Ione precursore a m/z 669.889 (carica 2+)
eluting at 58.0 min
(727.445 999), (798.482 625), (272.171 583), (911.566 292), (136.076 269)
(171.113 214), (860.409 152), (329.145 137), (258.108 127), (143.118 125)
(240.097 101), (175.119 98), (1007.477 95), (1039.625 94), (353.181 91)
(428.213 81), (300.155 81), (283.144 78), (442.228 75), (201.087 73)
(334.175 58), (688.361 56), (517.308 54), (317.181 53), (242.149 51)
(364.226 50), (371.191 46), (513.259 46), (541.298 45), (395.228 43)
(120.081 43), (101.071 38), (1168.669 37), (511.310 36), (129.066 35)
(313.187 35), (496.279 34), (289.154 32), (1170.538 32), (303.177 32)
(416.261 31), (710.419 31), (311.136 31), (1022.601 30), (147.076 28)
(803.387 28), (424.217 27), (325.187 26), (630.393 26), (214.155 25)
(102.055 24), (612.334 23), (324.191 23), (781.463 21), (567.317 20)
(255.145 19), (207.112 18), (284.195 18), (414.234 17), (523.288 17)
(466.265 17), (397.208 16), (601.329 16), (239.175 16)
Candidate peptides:
1. VAEQLAPLTIQR (almost certain)
Modified residues: none; Intensity explained: 67%; Bonds covered: 10 of 11; Protein match: Beta-galactosidase (PBR_0287, D8DV08); Protein positions: 162-173; Organism: Segatella baroniae; Neutral mass: 1337.763 Da
Identified fragments: 175.119 is y1, 303.177 is y2, 416.261 is y3, 517.308 is y4, 630.393 is y5, 727.445 is y6, 364.226 is y6(2+), 798.482 is y7, 911.566 is y8, 1039.625 is y9, 1168.669 is y10, 171.113 is b2, 300.155 is b3, 428.213 is b4, 541.298 is b5, 612.334 is b6, 710.419 is y6-NH3, 781.463 is y7-NH3, 1022.601 is y9-NH3, 511.310 is y9-H2O(2+), 523.288 is b5-H2O, 143.118 is a2, 201.087 is int(AE), 214.155 is int(QL-CO), 240.097 is int(EQ-H2O), 242.149 is int(QL), 258.108 is int(EQ), 311.136 is int(AEQ-H2O), 313.187 is int(QLA), 329.145 is int(AEQ), 353.181 is int(EQL-H2O), 371.191 is int(EQL), 442.228 is int(AEQL), 101.071 is Imm-Q, 102.055 is Imm-E
Likely co-fragmented peptide: VAYFGDSITDPR, charge 2, m/z 670.83; its peaks: 272.171 is y2, 334.175 is b3, 601.329 is y5, 688.361 is y6, 803.387 is y7, 860.409 is y8, 1007.477 is y9, 1170.538 is y10

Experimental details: Taxon: Segatella baroniae B14. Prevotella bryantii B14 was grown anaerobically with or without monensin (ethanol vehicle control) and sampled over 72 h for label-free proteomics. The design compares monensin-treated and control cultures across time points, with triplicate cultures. The sample: strain: B14; material: cells; medium: M2-B. Proteins were cut into peptides with trypsin. These are HCD spectra acquired on Q Exactive HF.